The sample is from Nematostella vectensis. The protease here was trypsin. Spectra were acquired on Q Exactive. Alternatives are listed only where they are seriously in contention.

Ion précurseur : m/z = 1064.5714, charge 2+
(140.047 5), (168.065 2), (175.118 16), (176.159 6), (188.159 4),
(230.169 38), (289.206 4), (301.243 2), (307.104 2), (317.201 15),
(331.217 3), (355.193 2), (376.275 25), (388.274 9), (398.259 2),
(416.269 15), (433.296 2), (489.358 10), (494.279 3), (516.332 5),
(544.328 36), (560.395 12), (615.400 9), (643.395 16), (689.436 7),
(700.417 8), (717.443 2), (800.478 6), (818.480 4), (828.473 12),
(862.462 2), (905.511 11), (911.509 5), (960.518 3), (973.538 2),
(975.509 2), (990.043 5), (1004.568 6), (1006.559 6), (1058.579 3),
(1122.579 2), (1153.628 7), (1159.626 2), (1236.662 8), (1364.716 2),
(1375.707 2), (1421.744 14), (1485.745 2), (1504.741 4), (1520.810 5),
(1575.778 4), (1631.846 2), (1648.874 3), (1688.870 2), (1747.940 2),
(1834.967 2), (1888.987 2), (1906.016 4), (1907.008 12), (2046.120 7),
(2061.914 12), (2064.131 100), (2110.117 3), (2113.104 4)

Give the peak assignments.
230.169: tag ion, 289.206: a1, 317.201: b1, 376.275: y1, 388.274: a2, 398.259: b2-H2O, 416.269: b2, 489.358: y2, 516.332: a3, 544.328: b3, 560.395: y3, 615.400: a4, 643.395: b4, 689.436: y4, 700.417: b5, 800.478: a6, 818.480: y5, 828.473: b6, 905.511: y6, 911.509: b7-CH4SO, 975.509: b7, 1006.559: y7, 1058.579: b8-CH4SO, 1122.579: b8, 1153.628: y8, 1159.626: b9-CH4SO, 1236.662: y9-CH4SO, 1364.716: y10-CH4SO, 1375.707: b11-CH4SO, 1421.744: y11-CH4SO, 1485.745: y11, 1504.741: b12-CH4SO, 1520.810: y12-CH4SO, 1575.778: b13-CH4SO, 1648.874: y13-CH4SO, 1688.870: b14-CH4SO, 1747.940: y14-CH4SO

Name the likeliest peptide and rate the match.
(+229.16)-SVQVGQM(+15.99)FTSEEALK(+229.16)
Confidence: secure

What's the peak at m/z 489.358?
The m/z 489.358 peak is y2, meaning the last 2 residues (LK), charge 1+.

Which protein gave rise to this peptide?
Uncharacterized protein (NEMVEDRAFT_v1g114899, A7SE54), residues 154 to 168.